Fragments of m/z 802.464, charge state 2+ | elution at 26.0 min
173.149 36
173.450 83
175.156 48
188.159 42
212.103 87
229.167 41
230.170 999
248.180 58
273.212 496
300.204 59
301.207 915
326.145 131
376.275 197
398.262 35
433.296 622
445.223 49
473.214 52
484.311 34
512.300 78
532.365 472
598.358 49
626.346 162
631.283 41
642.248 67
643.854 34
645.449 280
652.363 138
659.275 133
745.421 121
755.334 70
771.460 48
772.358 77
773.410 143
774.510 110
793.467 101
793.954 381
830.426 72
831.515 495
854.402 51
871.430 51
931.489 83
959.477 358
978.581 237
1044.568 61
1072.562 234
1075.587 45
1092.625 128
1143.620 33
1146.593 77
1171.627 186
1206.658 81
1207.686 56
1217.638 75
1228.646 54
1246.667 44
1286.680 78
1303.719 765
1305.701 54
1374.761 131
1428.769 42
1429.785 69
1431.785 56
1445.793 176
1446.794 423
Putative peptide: (+229.16)-APNNFGEIVGK(+229.16) (almost certain, 99%)
Mods: a TMT 6/10/11-plex tag on the N-terminus and a TMT 6/10/11-plex tag on K11; Elemental formula: C67[13C]8H120N16[15N]2O20; Calculated monoisotopic mass: 1602.9135 Da; Backbone bonds with an ion: 9 of 10; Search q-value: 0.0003; Order not fixed by the main ion series: G6-E7
Peak assignments: internal PN = 212.103, intact tag = 230.170, a1 = 273.212, b1 = 301.207, internal PNN = 326.145, y1 = 376.275, b2 = 398.262, y2 = 433.296, internal PNNF = 473.214, a3 = 484.311, b3 = 512.300, y3 = 532.365, b4 = 626.346, y10-NH3++ = 643.854, y4 = 645.449, y10++ = 652.363, internal PNNFGE = 659.275, a5 = 745.421, b5 = 773.410, prec-NH3++ = 793.954, y6 = 831.515, a7 = 931.489, b7 = 959.477, y7 = 978.581, a8 = 1044.568, b8 = 1072.562, y8 = 1092.625, b9 = 1171.627, y9 = 1206.658, b10 = 1228.646, y10 = 1303.719

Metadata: The origin of the sample is Arabidopsis thaliana. Sample details: material: seedling. Cleaved with trypsin. Instrument: Q Exactive; fragmentation: HCD.